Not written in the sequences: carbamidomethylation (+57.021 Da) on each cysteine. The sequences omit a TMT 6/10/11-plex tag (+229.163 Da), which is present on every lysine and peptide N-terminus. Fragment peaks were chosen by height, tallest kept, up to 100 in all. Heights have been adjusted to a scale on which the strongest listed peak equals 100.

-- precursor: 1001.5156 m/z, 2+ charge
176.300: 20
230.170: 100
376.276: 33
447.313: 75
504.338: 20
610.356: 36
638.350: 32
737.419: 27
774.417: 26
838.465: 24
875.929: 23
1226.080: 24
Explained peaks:
230.170: whole tag
376.276: y1
447.313: y2
610.356: a4
638.350: b4
737.419: b5
774.417: y5
838.465: b6
Peptide: GFGFVTFENPDDAK
P(correct): 0.90
Modifications: only the fixed ones | Formula: C87[13C]8H138N18[15N]2O27 | Calculated monoisotopic mass: 2001.0249 Da | Error: -4.1 ppm | Bonds covered: 6 of 13 | Source protein: Cold-inducible RNA-binding protein A (cirbpa, Q566W6) | Position in protein: 47-60 | Protein's organism: Danio rerio | Measured neutral mass: 2001.017 Da

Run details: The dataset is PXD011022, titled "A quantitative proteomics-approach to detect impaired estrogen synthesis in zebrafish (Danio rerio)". Sample origin: Danio rerio. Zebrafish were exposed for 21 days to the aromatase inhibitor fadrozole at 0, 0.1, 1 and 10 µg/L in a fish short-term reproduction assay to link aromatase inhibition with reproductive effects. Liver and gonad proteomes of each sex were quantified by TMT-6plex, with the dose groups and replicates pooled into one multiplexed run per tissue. Conditions of this sample: material: testis; time: 21 days exposure. The digesting enzyme was trypsin. MS used: Q Exactive.